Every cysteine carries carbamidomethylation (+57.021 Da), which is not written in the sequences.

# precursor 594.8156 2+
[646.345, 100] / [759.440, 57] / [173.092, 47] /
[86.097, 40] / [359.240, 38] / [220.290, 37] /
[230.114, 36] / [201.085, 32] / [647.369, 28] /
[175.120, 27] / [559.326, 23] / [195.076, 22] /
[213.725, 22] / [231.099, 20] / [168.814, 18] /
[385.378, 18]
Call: AETQLSAEALR (0.99)
Mods: none; Formula: C49H85N15O19; Theoretical neutral mass: 1187.6146 Da; Error: +1.7 ppm; Intensity explained: 74%; Bond coverage: 6 of 10; Protein: Phospho-2-dehydro-3-deoxyheptonate aldolase (SP_1700, A0A0H2URE3); Organism: Streptococcus pneumoniae
Matched peaks: 86.097 L/I immonium | 173.092 a2 | 175.120 y1 | 201.085 b2 | 230.114 internal-TQ | 231.099 internal-ET | 359.240 y3 | 559.326 y5 | 646.345 y6 | 759.440 y7

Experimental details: Organism: Streptococcus pneumoniae TIGR4. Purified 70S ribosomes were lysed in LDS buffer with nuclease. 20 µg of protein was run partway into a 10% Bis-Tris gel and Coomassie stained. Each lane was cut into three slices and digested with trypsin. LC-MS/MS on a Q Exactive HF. Experimental condition: strain: TIGR4; material: purified 70S ribosome; extract: in-gel trypsin digest, three gel slices. Proteolysis was carried out with trypsin. Acquisition was done on Q Exactive HF.